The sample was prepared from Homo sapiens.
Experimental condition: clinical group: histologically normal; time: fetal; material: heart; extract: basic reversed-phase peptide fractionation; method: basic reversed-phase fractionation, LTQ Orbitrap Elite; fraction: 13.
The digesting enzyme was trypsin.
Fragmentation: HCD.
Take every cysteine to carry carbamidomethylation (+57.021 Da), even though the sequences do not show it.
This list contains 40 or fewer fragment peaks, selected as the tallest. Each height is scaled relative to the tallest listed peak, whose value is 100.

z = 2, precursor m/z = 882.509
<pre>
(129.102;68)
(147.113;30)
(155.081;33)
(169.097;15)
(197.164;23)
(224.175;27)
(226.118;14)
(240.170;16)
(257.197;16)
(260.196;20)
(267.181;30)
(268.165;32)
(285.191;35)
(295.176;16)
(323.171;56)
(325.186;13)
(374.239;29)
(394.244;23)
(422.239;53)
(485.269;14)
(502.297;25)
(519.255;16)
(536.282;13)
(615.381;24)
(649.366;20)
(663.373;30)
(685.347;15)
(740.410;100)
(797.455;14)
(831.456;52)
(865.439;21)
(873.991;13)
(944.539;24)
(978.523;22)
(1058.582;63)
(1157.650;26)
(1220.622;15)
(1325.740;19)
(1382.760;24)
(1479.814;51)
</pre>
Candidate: (+43.01)-KLPGPAVNLSEIQNIK (0.99)
Formula: C78H134N22O24; Monoisotopic mass: 1762.9941 Da; Share of listed intensity explained: 80%; Protein: Small muscular protein (SMPX, Q9UHP9); Protein positions: 62-77; Order taken from the database: K1-L2, P5-A6, S10-E11
Peaks accounted for: {"y(1)+": 147.113, "y(2)+": 260.196, "y(3)+": 374.239, "y(4)+": 502.297, "y(5)+": 615.381, "y(7)+": 831.456, "y(8)+": 944.539, "y(9)+": 1058.582, "y(10)+": 1157.650, "y(12)+": 1325.740, "y(12)++": 663.373, "y(13)+": 1382.760, "y(14)+": 1479.814, "y(14)++": 740.410, "b(2)+": 285.191, "y(1)-H2O+": 129.102, "y(4)-NH3+": 485.269, "b(2)-H2O+": 267.181, "b(2)-NH3+": 268.165, "b(4)-NH3+": 422.239, "a(2)+": 257.197, "parent-NH3++": 873.991, "int(PG)": 155.081, "int(PA)": 169.097, "int(GPA)": 226.118, "int(PGPA)": 323.171, "int(GPAV)": 325.186, "int(PGPAVN)": 536.282}